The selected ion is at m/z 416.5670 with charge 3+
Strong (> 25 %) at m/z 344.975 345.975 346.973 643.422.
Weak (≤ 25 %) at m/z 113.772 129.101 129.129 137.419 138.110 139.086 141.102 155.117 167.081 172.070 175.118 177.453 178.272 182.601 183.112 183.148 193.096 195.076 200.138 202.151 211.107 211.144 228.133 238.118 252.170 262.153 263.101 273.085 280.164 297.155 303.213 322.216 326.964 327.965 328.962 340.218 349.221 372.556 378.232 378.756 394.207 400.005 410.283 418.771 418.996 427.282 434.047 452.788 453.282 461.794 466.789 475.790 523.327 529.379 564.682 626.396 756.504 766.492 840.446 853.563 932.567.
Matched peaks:
ion	m/z
y1	175.118
y2	303.213
y4	529.379
y5	643.422
y5^2	322.216
y6	756.504
y6^2	378.756
y7	853.563
y7^2	427.282
b2	228.133
y5-NH3	626.396
y7-NH3^2	418.771
y8-H3PO4^2	461.794
b2-NH3	211.107
b3-H3PO4	297.155
b4-H3PO4	394.207
a2	200.138
Assignment: NLS[Phospho]PINLLKR
Estimated probability: 99%
Other possibilities: n/a
Elemental formula: C52H95N16O17P
Matched intensity: 27%
Precursor neutral mass: 1246.679 Da

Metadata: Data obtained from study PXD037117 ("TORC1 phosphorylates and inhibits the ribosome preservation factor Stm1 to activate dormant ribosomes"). The study covers Saccharomyces cerevisiae and Homo sapiens. Sample details: extract: phosphopeptides (Fe(III)-IMAC enrichment). The instrument in this experiment was Orbitrap Fusion Lumos.